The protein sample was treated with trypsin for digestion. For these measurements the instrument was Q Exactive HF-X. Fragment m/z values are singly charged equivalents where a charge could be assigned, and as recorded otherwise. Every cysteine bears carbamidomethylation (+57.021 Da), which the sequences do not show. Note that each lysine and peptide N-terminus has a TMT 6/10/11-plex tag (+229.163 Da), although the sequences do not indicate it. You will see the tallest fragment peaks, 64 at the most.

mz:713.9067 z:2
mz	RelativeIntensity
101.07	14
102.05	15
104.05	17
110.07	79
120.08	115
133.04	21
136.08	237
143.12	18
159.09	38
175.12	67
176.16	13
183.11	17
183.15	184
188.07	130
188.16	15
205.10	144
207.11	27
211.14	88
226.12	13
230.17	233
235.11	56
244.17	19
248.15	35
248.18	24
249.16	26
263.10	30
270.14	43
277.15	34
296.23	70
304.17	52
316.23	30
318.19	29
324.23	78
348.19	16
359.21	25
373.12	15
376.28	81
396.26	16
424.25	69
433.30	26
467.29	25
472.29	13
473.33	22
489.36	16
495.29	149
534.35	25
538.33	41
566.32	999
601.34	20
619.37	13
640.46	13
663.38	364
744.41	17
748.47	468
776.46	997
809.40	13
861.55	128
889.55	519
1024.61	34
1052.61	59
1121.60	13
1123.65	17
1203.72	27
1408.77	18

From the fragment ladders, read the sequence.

Precursor neutral mass is 1425.799 Da (m/z 713.9067, charge state 2+).

b series (read from the N-terminus; start 1.007, a proton):
b2 424.25: +423.24 = perhaps G + H, after taking off the terminal +229.16 (order unknown)
b3 495.29: +71.04 = A
b4 566.32: +71.03 = A
b5 663.38: +97.06 = P
b6 776.46: +113.08 = L/I
b7 889.55: +113.09 = L/I
b8 1052.61: +163.06 = Y
b9 1123.65: +71.04 = A
Remainder from the last b ion to MH+ minus water: 285.15 = perhaps E + R, or V + W (order unknown)

These steps get as far as <gap 423.24>AAPLLYA<gap 285.15>, leaving the gaps open. I and L are not distinguished.

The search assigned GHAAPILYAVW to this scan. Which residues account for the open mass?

[TMT6plex]-GH weighs 423.243, for the gap of 423.24.
VW weighs 285.148, for the gap of 285.15.
Calculated mass 1425.797 Da; observed 1425.799 Da.

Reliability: secure
Peak annotations: b4 566.32 | b6 776.46 | b7 889.55 | a6 748.47 | b5 663.38 | imm Y 136.08 | intact tag 230.17 | int. PI-CO 183.15 | b3 495.29 | y1 205.10 | a7 861.55 | int. PI 211.14 | imm H 110.07 | int. PIL 324.23 | b2 424.25 | b8 1052.61 | int. YA 235.11 | y2 304.17 | a4 538.33 | imm W 159.09 | a8 1024.61 | int. LY 277.15 | int. YA-CO 207.11 | int. LY-CO 249.16 | a3 467.29 | b9 1123.65 | int. LYA 348.19 | a2 396.26